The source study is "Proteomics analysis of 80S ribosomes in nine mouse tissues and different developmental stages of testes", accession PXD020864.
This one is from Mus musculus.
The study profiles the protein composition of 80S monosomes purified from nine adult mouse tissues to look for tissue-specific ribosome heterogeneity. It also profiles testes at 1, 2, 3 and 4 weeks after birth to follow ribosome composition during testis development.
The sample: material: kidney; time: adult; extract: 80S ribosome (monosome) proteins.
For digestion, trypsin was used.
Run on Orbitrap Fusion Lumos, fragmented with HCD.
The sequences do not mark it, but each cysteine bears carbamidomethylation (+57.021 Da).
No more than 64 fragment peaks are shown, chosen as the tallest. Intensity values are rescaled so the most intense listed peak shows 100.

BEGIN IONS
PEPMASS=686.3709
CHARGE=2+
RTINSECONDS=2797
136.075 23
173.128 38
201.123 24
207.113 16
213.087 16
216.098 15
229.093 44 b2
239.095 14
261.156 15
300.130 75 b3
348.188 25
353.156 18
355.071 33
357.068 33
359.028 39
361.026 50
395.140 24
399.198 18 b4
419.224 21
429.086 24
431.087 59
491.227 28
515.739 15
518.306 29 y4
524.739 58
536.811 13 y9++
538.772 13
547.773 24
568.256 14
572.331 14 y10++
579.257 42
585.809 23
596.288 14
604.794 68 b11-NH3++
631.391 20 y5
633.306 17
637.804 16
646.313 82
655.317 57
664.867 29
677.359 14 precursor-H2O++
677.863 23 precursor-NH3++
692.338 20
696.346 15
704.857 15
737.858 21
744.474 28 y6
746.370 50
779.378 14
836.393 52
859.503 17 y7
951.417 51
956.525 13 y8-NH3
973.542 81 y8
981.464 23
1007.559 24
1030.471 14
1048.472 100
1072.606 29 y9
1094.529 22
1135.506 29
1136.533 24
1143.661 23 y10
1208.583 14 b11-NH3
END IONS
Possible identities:
1. (+43.01)-GQAVNDLITNRK - 80%
Measured neutral mass: 1370.727 Da